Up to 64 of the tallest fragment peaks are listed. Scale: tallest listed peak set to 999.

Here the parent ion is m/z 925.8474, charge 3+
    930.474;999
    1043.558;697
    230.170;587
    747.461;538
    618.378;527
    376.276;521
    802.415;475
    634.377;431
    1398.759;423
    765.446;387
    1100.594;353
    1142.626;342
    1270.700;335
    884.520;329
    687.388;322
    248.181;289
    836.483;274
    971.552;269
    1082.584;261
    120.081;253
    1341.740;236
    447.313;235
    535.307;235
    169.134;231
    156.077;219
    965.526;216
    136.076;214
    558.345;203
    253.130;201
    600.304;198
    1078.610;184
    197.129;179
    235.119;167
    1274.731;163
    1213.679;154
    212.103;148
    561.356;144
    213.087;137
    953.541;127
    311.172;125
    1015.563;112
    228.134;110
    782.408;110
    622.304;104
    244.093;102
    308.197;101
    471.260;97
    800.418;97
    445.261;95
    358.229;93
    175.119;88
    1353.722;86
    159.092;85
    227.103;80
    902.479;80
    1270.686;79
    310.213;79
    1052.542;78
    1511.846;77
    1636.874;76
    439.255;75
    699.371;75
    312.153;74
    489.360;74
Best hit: [+229.1629]-QSLEDQIVQTNPILEAFGNAK[+229.1629] picked at isotope +2, very strong, 98%
Calculated monoisotopic mass: 2772.5064 Da | Matched intensity: 50% | Precursor neutral mass: 2774.520 Da (M+2 peak)
Interpreted peaks: 376.276: y1, 447.313: y2, 561.356: y3, 618.378: y4, 765.446: y5, 836.483: y6, 965.526: y7, 1078.610: y8, 358.229: b1, 445.261: b2, 558.345: b3, 687.388: b4, 802.415: b5, 930.474: b6, 1043.558: b7, 1142.626: b8, 1270.686: b9, 1353.722: b10-H2O, 902.479: a6, 1015.563: a7, 212.103: internal NP, 228.134: internal VQ, 244.093: internal DQ, 120.081: immonium F, 230.170: tag ion

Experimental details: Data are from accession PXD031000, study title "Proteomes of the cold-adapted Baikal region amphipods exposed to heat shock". The sample: organism: Gammarus lacustris; material: whole body; mixed conditions: heat shock (24.6 °C, 24 h), control 6 °C before and after exposition, pooled reference. Digest: trypsin. Spectra were acquired on Q Exactive. Fragment m/z values are singly charged equivalents where a charge could be assigned, and as recorded otherwise.